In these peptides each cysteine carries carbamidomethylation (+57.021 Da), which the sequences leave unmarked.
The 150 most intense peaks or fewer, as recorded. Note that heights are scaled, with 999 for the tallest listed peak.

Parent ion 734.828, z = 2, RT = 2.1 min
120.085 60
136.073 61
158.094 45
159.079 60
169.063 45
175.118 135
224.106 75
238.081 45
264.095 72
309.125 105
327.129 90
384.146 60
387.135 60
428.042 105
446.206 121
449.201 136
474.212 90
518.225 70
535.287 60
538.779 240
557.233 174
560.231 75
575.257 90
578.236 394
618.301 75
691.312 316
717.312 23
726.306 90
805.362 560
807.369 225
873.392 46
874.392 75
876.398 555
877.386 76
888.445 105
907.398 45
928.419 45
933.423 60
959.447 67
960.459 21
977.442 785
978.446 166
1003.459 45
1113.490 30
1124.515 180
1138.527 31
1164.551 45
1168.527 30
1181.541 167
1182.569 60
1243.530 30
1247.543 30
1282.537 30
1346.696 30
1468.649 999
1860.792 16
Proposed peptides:
1. EGTGFTANLECNR [99%]
Elemental formula: C59H93N19O23S
Calculated monoisotopic mass: 1467.6412 Da
Matched intensity: 67%
Bond coverage: 9 of 12
Residues whose order the peaks leave open: E1-T3, C11-N12
Peak labels: 1468.65 p+, 977.44 y8+, 805.36 y6+, 876.40 y7+, 578.24 y4+, 691.31 y5+, 1124.52 y9+, 1181.54 y10+, 978.45 y8+ isotope, 449.20 y3+, 175.12 y1+, 327.13 b4-H2O+, 575.26 b6-H2O+, 726.31 p-NH3++, 560.23 y4-H2O+, 874.39 b9-NH3+, 959.45 y8-H2O+, 159.08 a2+, 158.09 y1-NH3+, 169.06 b2-H2O+, 960.46 y8-H2O+ isotope

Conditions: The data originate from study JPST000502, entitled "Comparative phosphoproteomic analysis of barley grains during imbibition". Experimental condition: organism: Hordeum vulgare; strain: Golden Promise; material: embryo; extract: phosphopeptide enrichment (HAMMOC, titania). Digestion: trypsin. The data come from TripleTOF 5600.